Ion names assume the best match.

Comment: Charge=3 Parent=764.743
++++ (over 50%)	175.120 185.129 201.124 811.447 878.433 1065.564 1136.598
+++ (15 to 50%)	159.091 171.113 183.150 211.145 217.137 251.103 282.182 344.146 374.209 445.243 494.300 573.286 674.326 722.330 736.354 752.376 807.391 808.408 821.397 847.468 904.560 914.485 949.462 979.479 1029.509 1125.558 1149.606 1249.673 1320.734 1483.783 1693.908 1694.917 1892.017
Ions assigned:
* 494.300 = y4
Shortlist:
#1 ATNISGEHITSVSAFALVYALK [0.60]
Measured neutral mass: 2291.207 Da

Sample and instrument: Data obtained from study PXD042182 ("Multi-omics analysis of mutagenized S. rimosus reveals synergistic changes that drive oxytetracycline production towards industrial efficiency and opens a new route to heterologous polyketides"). The biological material was derived from Streptomyces rimosus subsp. rimosus. Sample conditions: material: cells. Digestion of the proteins employed trypsin. Measured on Q Exactive HF. Fragments with a clear isotope pattern were recalculated as singly charged ions.